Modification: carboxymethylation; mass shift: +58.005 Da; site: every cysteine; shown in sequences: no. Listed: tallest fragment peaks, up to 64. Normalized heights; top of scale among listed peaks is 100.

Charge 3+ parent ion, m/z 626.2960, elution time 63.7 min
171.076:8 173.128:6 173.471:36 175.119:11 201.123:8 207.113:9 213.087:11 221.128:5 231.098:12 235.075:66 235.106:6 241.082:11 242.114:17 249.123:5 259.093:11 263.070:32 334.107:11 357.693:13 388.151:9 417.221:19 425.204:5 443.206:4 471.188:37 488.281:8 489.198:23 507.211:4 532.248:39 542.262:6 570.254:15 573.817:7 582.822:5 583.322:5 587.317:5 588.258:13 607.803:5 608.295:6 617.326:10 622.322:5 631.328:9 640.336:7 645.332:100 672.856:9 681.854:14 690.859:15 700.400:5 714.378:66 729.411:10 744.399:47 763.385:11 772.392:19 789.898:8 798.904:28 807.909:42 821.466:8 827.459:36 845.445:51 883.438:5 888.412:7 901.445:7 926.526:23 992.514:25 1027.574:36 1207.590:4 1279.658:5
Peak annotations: 175.119 [y1 +R], 488.281 [y4 +ALE], 617.326 [y5 +E], 714.378 [y6 +P], 357.693 [y6++], 827.459 [y7 +L], 926.526 [y8 +V], 1027.574 [y9 +T], 582.822 [y10++ +H], 1279.658 [y11 +N(+0.98)], 640.336 [y11++], 690.859 [y12++ +T], 772.392 [y13++ +Y], 807.909 [y14++ +A], 888.412 [y15++ +C], 263.070 [b2 +TC], 334.107 [b3 +A], 573.817 [y10-H2O++], 631.328 [y11-H2O++], 681.854 [y12-H2O++], 763.385 [y13-H2O++], 798.904 [y14-H2O++], 235.075 [a2], 173.128 [internal-TV-CO], 201.123 [internal-TV], 207.113 [internal-AY-CO], 235.106 [internal-AY], 583.322 [y10++ isotope]
Assignment: TCAYTN(+0.98)HTVLPEALER
Est. probability: 0.98
Next best: n/a
Modified residues: deamidation on N6 | Molecular formula: C80H125N21O29S | Theoretical neutral mass: 1875.8673 Da | Error: -0.6 ppm | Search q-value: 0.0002 | Stretches of unproven order: A13-E15

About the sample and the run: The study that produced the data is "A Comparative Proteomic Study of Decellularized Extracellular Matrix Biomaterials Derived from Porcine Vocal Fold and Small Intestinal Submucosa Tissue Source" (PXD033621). The sample was obtained from Sus scrofa. Conditions of this sample: material: vocal fold; treatment: native (not decellularized). Proteins were cut into peptides with trypsin. The mass spectrometer was Orbitrap Fusion.